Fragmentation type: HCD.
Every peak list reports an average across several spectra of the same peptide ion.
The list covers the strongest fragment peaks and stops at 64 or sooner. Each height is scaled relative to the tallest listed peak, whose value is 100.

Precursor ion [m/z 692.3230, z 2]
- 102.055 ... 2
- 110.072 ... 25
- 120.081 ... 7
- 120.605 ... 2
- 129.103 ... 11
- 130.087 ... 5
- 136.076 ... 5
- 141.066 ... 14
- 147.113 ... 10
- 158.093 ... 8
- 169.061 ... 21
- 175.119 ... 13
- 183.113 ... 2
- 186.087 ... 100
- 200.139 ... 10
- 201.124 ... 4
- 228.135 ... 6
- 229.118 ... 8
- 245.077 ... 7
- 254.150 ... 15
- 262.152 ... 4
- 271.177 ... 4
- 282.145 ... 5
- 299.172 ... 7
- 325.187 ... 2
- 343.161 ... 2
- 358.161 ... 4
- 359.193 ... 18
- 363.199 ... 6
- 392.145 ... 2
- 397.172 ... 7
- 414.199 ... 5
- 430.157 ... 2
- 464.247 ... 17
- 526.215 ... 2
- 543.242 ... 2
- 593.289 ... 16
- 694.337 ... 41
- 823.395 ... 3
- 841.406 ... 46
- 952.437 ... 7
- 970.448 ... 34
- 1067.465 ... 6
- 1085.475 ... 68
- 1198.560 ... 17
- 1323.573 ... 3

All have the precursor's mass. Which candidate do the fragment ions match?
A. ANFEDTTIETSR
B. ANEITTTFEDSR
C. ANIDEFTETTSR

C (ANIDEFTETTSR).

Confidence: very high
Matched peaks: 102.06 imm(E), 120.08 imm(F), 158.09 a2, 169.06 b2-NH3, 175.12 y1, 186.09 b2, 200.14 internal NI-CO, 201.12 internal ID-CO, 228.14 internal NI, 229.12 internal ID, 245.08 internal DE, 262.15 y2, 271.18 a3, 282.15 b3-NH3, 299.17 b3, 343.16 internal NID, 358.16 internal IDE, 363.20 y3, 392.15 internal DEF, 397.17 b4-NH3, 414.20 b4, 464.25 y4, 526.22 b5-NH3, 543.24 b5, 593.29 y5, 694.34 y6, 823.40 y7-H2O, 841.41 y7, 952.44 y8-H2O, 970.45 y8, 1067.47 y9-H2O, 1085.48 y9, 1198.56 y10